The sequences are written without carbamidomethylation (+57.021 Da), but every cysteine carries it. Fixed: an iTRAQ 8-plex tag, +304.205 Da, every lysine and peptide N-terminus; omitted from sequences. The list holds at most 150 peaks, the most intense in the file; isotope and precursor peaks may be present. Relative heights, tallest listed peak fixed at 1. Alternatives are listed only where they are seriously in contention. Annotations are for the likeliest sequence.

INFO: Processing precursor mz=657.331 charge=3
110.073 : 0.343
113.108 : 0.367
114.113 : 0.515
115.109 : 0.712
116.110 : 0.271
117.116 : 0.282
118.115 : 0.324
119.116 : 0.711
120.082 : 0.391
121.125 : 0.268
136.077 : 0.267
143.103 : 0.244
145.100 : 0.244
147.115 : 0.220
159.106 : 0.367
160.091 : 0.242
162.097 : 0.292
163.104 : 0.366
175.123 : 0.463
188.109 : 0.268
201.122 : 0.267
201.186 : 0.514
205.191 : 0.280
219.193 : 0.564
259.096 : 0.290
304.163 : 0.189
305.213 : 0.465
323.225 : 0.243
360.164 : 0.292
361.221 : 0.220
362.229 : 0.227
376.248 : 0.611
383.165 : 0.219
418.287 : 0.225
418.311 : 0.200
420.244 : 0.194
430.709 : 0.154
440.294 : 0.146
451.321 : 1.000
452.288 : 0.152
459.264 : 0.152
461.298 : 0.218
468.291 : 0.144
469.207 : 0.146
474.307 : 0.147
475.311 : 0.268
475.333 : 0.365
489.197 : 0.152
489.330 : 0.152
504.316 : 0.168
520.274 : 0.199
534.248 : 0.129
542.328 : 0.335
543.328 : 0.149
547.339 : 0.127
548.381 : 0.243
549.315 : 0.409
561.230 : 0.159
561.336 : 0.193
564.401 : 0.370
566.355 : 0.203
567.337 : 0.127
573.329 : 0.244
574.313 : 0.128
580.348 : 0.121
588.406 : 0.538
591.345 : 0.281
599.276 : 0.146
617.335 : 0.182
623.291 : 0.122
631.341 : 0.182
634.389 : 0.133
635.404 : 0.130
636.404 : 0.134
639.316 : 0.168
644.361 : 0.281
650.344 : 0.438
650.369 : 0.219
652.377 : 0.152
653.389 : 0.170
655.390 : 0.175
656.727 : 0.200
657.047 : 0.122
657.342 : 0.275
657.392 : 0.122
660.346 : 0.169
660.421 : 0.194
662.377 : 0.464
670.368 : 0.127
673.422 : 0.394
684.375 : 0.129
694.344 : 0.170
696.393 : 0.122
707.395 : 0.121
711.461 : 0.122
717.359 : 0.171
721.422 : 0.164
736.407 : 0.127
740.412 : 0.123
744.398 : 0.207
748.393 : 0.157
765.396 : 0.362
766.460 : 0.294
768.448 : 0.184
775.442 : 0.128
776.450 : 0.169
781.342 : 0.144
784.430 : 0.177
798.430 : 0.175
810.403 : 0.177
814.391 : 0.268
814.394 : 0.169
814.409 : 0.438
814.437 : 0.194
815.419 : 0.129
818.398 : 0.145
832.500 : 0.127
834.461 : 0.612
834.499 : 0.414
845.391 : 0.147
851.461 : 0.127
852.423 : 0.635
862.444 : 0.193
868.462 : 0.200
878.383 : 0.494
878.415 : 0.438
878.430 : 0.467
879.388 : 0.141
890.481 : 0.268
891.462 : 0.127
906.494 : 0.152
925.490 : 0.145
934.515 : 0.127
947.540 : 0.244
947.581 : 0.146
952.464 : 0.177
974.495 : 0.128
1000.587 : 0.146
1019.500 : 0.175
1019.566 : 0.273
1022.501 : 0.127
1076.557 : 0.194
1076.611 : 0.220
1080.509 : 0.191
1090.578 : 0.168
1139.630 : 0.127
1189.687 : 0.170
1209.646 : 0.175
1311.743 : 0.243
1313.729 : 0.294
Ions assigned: 549.315 y5+; 650.369 y6+; 765.396 y7+; 852.423 y8+; 376.248 b1+; 504.316 b2+; 591.345 b3+; 662.377 b4+; 890.481 b6+; 573.329 b3-H2O+; 574.313 b3-NH3+; 644.361 b4-H2O+; 634.389 a4+; 657.342 parent+++; 305.213 whole tag; 113.108 tag reporter; 114.113 tag reporter; 115.109 tag reporter; 116.110 tag reporter; 117.116 tag reporter; 118.115 tag reporter; 119.116 tag reporter
Shortlist: {"AQSAIDEVSDTGAFVR": "90%"}
PTMs: only the fixed ones; Calculated monoisotopic mass: 1969.0059 Da; Intensity explained: 22%; Bonds covered: 9 of 15; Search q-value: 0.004; Protein: GST C-terminal domain-containing protein (Ahy_B04g070758, A0A444ZJ26); Residues: 2-17; Organism: Arachis hypogaea; Residues whose order the peaks leave open: I5-D6, E7-V8, G12-R16

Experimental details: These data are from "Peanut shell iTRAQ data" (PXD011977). Species: Arachis hypogaea. Protease: trypsin. Instrument for these spectra: TripleTOF 5600.